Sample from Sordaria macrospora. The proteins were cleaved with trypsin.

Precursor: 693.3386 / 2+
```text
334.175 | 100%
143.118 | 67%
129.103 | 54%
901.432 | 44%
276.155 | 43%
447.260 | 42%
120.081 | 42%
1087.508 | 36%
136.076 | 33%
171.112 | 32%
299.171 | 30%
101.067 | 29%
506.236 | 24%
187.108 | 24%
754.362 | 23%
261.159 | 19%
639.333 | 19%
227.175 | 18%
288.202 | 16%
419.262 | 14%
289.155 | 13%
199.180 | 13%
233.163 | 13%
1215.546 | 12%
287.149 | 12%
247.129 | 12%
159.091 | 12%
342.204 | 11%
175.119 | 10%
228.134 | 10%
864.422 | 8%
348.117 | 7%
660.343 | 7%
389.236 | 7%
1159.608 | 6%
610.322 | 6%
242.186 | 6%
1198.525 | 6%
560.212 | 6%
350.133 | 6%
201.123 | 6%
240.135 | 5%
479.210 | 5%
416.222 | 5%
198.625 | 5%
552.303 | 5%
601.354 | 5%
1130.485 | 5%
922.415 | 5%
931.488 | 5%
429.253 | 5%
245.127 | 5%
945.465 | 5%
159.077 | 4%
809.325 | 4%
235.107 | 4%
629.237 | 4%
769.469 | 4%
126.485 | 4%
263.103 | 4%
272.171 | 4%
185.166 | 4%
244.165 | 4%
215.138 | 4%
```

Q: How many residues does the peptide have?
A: Number of residues: 11.

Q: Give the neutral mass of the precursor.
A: In daltons, 1384.663, from (m/z − 1.00728) × 2.

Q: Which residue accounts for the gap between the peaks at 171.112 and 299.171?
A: The gap amounts to 128.059; the matching residue is glutamine (Q) at residue mass 128.059.

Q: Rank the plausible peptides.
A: AVQWFDSYLKE (prob. 99%)

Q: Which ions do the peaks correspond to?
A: {"276.155": "y2", "389.236": "y3", "552.303": "y4", "639.333": "y5", "754.362": "y6", "901.432": "y7", "1087.508": "y8", "171.112": "b2", "299.171": "b3", "143.118": "a2", "228.134": "int(VQ)", "235.107": "int(FD-CO)", "242.186": "int(LK)", "263.103": "int(FD)", "350.133": "int(FDS)", "479.210": "int(DSYL)", "120.081": "immonium F", "136.076": "immonium Y", "159.091": "immonium W"}

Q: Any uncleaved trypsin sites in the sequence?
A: Cleavage was missed after K10, for a total of 1.